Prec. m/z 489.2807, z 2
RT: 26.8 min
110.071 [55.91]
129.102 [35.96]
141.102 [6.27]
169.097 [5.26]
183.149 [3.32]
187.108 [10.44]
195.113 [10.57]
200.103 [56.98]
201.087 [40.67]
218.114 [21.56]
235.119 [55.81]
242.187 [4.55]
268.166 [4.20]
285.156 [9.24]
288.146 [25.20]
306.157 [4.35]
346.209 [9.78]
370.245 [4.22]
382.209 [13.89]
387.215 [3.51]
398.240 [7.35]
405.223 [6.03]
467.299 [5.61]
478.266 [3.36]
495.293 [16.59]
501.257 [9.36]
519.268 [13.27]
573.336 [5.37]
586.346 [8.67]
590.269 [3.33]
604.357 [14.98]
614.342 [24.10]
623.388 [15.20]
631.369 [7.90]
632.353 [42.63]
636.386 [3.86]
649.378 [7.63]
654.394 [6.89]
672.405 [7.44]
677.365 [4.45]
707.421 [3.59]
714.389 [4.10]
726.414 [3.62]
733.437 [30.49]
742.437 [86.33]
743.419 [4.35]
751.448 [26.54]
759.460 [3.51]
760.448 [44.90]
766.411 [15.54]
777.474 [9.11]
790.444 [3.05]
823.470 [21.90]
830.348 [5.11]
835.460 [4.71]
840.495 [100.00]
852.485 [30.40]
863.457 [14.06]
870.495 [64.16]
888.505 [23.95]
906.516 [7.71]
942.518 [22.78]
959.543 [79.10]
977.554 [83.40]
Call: HPAVNLKQA 99%
PTMs: none
Chemical formula: C43H72N14O12
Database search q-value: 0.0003
Organism: Homo sapiens
Precursor neutral mass: 976.547 Da
Order taken from the database: none
Fragment annotation:
218.114  y2
346.209  y3
573.336  y5
672.405  y6
840.495  y8
235.119  b2
306.157  b3
405.223  b4
519.268  b5
632.353  b6
760.448  b7
888.505  b8
200.103  y2-H2O
201.087  y2-NH3
726.414  y7-NH3
823.470  y8-NH3
288.146  b3-H2O
387.215  b4-H2O
501.257  b5-H2O
614.342  b6-H2O
742.437  b7-H2O
743.419  b7-NH3
870.495  b8-H2O
604.357  a6
977.554  prec
141.102  PA-CO internal
169.097  PA internal
242.187  LK internal
268.166  PAV internal
285.156  AVN internal
370.245  LKQ internal
382.209  PAVN internal
398.240  AVNL internal
495.293  PAVNL internal
623.388  PAVNLK internal
110.071  immonium H

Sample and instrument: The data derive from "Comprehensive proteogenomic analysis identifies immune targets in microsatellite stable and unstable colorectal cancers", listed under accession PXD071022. The sample is from Homo sapiens. Sample conditions: material: primary tumor tissue (colon); clinical group: colorectal adenocarcinoma; extract: HLA class I peptides (W6/32 immunoprecipitation). Keep in mind that nobody digested this sample with a protease before measuring it. Measurements were performed with Orbitrap Ascend as the instrument.